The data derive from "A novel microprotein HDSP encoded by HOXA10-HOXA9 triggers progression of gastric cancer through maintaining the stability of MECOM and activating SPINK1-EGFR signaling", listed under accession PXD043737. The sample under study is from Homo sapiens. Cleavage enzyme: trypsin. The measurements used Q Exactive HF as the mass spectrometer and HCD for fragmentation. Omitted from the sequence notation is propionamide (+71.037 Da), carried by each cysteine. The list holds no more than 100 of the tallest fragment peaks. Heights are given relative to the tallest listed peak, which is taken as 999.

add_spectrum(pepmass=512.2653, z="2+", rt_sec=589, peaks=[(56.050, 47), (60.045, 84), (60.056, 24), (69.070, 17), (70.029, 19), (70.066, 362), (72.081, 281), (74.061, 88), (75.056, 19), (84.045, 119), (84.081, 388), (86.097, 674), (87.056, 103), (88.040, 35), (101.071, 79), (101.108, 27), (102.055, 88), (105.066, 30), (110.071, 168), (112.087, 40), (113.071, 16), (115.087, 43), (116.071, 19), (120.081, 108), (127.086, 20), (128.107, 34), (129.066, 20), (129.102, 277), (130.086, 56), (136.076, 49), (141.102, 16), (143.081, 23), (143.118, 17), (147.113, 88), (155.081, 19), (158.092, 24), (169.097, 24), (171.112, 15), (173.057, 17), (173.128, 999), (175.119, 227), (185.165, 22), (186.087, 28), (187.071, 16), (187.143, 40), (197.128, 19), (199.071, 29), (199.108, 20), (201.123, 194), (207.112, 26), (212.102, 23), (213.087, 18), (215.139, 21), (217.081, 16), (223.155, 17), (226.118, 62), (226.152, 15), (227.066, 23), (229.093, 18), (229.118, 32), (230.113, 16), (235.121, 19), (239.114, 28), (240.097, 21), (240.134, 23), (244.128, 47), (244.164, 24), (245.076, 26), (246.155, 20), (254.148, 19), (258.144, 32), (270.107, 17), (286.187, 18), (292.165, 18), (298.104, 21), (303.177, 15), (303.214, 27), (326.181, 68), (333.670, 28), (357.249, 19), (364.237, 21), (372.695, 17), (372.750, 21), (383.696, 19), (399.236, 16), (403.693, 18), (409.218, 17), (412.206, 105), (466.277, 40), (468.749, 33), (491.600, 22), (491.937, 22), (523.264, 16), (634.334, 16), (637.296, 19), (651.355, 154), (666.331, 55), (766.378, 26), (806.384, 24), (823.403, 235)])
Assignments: 175.12 y1; 303.21 y2; 466.28 y3; 651.36 y5; 326.18 y5++; 766.38 y6; 383.70 y6++; 823.40 y7; 412.21 y7++; 468.75 y8++; 201.12 b2; 258.14 b3; 158.09 y1-NH3; 286.19 y2-NH3; 634.33 y5-NH3; 806.38 y7-NH3; 403.69 y7-NH3++; 240.13 b3-H2O; 60.05 a1; 173.13 a2; 143.12 int. IG-CO; 171.11 int. IG; 173.06 int. GD; 186.09 int. GQ; 292.17 int. YK; 84.05 Imm-Q-NH3; 84.08 Imm-K-NH3; 86.10 Imm-L/I; 88.04 Imm-D; 101.07 Imm-Q; 101.11 Imm-K; 112.09 Imm-R-NH3; 136.08 Imm-Y
Candidate sequences:
1. SIGDGQYKR	99%
Molecular formula: C43H70N14O15; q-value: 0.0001; From protein: Integrin-linked kinase-associated serine/threonine phosphatase 2C (ILKAP, Q9H0C8); Protein positions: 292-300; Protein's organism: Homo sapiens; Observed mass: 1022.516 Da